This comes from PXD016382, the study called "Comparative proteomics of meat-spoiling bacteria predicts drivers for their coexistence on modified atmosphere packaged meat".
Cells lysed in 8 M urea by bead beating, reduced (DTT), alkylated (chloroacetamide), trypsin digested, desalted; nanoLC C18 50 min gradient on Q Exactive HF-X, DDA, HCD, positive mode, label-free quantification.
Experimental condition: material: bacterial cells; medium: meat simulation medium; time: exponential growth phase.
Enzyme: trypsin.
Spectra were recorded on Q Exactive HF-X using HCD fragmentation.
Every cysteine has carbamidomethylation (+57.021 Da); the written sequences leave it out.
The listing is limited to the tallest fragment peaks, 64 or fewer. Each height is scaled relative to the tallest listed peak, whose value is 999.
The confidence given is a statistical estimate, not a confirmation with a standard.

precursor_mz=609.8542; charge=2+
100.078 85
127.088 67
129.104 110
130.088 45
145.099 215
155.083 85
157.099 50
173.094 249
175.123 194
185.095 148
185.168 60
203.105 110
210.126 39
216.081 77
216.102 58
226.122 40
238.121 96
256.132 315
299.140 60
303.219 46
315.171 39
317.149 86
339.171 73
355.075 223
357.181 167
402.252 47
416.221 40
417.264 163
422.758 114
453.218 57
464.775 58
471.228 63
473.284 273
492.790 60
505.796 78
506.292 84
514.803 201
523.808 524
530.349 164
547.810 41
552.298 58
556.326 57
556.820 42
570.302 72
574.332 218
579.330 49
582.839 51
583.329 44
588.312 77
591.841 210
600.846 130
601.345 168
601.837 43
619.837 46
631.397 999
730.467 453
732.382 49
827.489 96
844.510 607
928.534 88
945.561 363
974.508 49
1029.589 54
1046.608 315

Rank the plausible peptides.
ATTTNVTINKR - 0.99

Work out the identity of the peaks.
{"y5": 631.40, "y7": 844.51, "y9(2+)": 523.81, "y6": 730.47, "y8": 945.56, "y9": 1046.61, "b3-H2O": 256.13, "y8(2+)": 473.28, "b2": 173.09, "y10(2+)": 574.33, "a2": 145.10, "y9-H2O(2+)": 514.80, "y1": 175.12, "precursor-H2O(2+) isotope": 601.35, "b4-H2O": 357.18, "y4": 530.35, "y3": 417.26, "internal TT-H2O": 185.10, "precursor-H2O(2+)": 600.85, "y7(2+)": 422.76, "internal TT": 203.11, "y7-NH3": 827.49, "y8-NH3": 928.53, "internal TTN": 317.15, "b2-H2O": 155.08, "b6": 588.31, "b5-H2O": 471.23, "internal TTN-H2O": 299.14, "y8-NH3(2+)": 464.78, "internal TN": 216.10, "y9-NH3": 1029.59, "y2": 303.22, "internal TTNV": 416.22, "internal TNV": 315.17}

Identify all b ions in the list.
b2 and b6.